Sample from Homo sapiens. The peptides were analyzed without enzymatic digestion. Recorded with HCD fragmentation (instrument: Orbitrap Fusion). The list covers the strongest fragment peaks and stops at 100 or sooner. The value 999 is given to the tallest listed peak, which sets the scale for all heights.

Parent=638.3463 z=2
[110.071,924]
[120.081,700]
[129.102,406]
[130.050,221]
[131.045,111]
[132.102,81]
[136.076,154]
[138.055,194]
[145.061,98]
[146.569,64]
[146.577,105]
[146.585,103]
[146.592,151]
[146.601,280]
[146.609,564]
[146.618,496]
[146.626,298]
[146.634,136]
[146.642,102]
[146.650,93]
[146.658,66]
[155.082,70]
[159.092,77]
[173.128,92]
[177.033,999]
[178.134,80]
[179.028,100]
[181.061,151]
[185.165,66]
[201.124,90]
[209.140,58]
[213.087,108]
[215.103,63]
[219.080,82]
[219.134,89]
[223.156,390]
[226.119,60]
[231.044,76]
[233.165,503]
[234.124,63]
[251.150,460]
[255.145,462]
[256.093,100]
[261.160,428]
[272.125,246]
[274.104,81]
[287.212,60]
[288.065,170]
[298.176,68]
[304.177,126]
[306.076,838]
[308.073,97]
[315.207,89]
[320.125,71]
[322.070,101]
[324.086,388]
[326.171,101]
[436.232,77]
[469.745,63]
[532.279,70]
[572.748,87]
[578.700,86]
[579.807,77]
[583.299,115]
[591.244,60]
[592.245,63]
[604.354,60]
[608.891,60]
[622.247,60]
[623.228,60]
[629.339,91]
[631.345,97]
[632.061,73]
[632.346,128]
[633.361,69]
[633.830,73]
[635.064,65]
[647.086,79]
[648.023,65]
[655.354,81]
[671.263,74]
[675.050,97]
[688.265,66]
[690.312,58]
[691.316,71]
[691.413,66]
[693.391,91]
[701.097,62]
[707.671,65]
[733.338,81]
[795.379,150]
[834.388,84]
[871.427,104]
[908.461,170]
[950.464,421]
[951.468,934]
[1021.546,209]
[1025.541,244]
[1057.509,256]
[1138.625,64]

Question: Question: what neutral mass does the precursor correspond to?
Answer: The m/z less the proton mass (1.00728), all multiplied by 2, is 1274.678 Da.

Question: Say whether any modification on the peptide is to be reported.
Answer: Negative.

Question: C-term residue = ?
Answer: Valine [V].

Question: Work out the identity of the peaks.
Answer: 255.145: y2 | 693.391: y6 | 1025.541: y9 | 1138.625: y10 | 251.150: b2 | 436.232: b4 | 583.299: b5 | 795.379: b7 | 908.461: b8 | 1021.546: b9 | 579.807: b10^2 | 304.177: b3-18 | 223.156: a2 | 629.339: p-18^2 | 326.171: PDI internal | 110.071: immonium H | 120.081: immonium F

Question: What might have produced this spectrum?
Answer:
#1 HLANFPDIIHV | confident

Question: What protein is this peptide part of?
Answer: Sorting nexin-18 (SNX18, Q96RF0), residues 528 to 538.

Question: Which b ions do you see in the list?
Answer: b2, b4, b5, b7, b8, b9 and b10.

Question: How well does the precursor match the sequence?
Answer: The m/z calculates to 638.3459, so the error is +0.7 ppm.